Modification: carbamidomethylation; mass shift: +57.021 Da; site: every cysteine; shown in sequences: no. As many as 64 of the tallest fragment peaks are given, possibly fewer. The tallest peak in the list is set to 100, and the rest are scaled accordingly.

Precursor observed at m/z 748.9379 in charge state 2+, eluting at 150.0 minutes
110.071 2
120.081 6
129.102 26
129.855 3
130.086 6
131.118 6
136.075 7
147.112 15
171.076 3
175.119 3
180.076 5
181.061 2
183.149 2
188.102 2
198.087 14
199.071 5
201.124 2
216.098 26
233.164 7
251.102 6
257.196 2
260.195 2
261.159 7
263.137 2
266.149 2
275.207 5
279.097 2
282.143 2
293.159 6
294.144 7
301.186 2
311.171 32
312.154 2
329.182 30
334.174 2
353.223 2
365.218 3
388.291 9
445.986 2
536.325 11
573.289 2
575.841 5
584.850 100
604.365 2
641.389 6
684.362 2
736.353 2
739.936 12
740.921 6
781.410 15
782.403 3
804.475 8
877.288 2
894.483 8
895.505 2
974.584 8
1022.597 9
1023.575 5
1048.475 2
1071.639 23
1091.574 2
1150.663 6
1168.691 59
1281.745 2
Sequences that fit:
  QSLPPGLTVTDIKK (0.99)
PTMs: none; Molecular formula: C67H117N17O21; Mass error: +0.2 ppm; Matched intensity: 74%; Bonds covered: 9 of 13; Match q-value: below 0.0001; Neutral mass: 1495.861 Da; Residues the ladder does not order: Q1-S2, G6-L7, T8-V9, T10-D11
Ion assignments: 147.112 y1 +K, 275.207 y2 +K, 388.291 y3 +I, 604.365 y5 +TD, 804.475 y7 +TV, 974.584 y9 +GL, 1071.639 y10 +P, 536.325 y10++, 1168.691 y11 +P, 584.850 y11++, 641.389 y12++ +L, 216.098 b2 +QS, 329.182 b3 +L, 129.102 y1-H2O, 130.086 y1-NH3, 257.196 y2-H2O, 575.841 y11-H2O++, 198.087 b2-H2O, 199.071 b2-NH3, 311.171 b3-H2O, 312.154 b3-NH3, 1091.574 b11-H2O, 188.102 a2, 301.186 a3, 739.936 p-H2O++, 201.124 int(SL), 365.218 int(LPPG)

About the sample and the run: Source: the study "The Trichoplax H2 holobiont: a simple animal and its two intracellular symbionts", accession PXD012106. Sample species: Trichoplax sp. H2. Peptides were generated by digestion with trypsin. The mass spectrometer used was Q Exactive, with HCD as the fragmentation method.